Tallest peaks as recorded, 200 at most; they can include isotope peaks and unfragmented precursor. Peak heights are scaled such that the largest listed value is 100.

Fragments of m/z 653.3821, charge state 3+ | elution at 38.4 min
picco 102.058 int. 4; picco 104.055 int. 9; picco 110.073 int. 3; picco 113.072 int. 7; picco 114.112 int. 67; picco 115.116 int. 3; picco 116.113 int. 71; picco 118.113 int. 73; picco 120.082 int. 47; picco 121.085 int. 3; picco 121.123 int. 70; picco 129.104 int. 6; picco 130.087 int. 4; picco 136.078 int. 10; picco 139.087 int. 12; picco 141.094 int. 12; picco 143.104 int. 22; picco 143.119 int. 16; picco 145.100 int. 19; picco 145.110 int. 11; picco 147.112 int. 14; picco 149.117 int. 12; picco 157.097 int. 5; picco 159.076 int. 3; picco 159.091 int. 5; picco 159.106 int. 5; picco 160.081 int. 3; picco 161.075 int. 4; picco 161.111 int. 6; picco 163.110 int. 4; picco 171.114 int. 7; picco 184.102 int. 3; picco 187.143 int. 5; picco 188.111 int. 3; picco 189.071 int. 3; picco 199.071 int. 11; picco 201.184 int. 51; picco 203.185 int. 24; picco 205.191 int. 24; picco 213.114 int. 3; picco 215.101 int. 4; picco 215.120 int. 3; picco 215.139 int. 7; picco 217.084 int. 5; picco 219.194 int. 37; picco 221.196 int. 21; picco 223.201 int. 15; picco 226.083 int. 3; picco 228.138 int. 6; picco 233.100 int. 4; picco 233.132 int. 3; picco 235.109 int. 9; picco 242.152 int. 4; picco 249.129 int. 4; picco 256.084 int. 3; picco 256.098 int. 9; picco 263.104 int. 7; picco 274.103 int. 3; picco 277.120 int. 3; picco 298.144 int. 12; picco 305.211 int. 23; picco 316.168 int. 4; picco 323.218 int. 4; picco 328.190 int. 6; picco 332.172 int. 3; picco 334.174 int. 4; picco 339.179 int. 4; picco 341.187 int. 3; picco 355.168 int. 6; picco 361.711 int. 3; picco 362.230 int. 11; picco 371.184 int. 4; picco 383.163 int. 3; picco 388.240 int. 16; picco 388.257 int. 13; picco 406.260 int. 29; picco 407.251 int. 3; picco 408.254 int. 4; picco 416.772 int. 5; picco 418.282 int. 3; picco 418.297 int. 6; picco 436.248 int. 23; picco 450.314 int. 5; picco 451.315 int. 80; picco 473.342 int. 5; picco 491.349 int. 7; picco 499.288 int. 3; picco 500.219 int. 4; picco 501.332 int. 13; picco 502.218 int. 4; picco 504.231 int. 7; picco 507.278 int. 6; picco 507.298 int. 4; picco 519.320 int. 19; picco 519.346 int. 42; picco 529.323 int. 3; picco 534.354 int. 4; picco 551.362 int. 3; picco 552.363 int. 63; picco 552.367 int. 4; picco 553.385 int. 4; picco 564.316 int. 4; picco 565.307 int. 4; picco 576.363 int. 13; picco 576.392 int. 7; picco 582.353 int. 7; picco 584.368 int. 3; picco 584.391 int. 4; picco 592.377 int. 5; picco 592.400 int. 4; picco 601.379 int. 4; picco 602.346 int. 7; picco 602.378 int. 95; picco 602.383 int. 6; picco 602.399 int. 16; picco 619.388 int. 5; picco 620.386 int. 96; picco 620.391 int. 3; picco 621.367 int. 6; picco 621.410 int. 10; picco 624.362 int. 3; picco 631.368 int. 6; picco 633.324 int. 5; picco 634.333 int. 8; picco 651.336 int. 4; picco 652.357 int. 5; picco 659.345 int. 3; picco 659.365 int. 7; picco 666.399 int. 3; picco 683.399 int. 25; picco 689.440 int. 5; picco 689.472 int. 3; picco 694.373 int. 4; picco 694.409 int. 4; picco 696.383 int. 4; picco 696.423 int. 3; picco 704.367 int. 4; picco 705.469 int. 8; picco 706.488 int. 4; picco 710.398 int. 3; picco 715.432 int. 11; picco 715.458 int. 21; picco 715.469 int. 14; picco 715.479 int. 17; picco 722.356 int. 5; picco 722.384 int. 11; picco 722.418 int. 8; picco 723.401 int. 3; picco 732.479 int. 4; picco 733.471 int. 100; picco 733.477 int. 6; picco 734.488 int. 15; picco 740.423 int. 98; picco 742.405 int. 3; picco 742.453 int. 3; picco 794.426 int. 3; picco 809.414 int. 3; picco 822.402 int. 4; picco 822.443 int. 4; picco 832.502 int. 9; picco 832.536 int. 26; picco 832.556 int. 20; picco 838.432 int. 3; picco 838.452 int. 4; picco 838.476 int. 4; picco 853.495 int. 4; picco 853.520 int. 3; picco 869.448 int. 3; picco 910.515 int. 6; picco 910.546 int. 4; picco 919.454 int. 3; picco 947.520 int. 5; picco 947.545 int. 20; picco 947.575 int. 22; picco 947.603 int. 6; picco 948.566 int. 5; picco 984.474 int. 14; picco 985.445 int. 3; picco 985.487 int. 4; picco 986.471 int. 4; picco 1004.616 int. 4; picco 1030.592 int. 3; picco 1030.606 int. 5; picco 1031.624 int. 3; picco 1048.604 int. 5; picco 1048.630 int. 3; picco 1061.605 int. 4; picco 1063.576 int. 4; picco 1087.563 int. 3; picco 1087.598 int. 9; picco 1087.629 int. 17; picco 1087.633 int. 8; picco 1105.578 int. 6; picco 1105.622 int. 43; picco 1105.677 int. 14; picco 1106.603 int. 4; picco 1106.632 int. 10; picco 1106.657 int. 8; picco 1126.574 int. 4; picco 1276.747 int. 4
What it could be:
#1 [+304.2054]-TLTIVDTGIGMTK[+304.2054] - tentative
#2 [+304.2054]-TLTLVDTGIGMTK[+304.2054] - tentative
I/L variants: identical fragment masses.
Measured neutral mass: 1957.124 Da
Fragment annotation (first sequence):
- 740.423: y4
- 620.386: b3
- 451.315: y1
- 118.113: tag reporter
- 116.113: tag reporter
- 121.123: tag reporter
- 114.112: tag reporter
- 552.363: y2
- 1105.622: b8
- 519.346: b2
- 406.260: b1
- 832.536: b5
- 683.399: y3
- 305.211: intact tag
- 947.575: b6
- 1087.629: b8-H2O
- 715.469: b4-H2O
- 501.332: b2-H2O
- 1106.632: b8 13C
- 104.055: imm. M
- 722.418: y4-H2O
- 491.349: a2
- 602.383: b3-H2O
- 910.515: y6
- 733.477: b4
- 1030.606: b7-H2O
- 1048.604: b7
- 534.354: y2-H2O
- 592.400: a3
- 853.495: y5
- 115.116: tag reporter
- 723.401: y4-NH3
- 274.103: int DTG
- 361.711: y4-H2O++

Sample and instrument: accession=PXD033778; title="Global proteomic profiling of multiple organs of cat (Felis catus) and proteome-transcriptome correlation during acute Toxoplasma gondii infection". Source organism: Felis catus. The proteins were cleaved with trypsin. The data come from TripleTOF 5600.